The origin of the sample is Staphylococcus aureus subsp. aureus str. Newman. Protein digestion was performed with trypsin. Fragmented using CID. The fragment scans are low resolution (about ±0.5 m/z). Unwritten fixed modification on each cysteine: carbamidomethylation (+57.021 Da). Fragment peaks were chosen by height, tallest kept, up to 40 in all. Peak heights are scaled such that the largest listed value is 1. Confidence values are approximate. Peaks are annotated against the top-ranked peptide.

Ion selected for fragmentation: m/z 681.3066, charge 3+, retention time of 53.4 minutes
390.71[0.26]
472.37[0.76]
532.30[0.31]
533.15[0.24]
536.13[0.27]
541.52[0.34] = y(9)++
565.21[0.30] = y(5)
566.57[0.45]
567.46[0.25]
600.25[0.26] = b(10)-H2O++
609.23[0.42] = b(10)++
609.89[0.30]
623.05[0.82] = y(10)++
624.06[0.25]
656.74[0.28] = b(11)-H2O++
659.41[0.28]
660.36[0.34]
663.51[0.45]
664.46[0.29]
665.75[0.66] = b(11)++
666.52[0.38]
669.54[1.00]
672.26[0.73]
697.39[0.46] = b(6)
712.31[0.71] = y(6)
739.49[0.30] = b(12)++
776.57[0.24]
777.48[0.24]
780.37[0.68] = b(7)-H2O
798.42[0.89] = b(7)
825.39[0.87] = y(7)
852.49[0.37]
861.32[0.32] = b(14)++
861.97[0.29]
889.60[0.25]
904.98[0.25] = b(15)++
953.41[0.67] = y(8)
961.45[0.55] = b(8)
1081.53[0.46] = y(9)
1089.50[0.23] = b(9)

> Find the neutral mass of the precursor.
The neutral mass is 2040.898 Da, from (m/z − 1.00728) × 3.

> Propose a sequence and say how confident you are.
- HTTDELTYQQLM(+15.99)DESSK (0.99)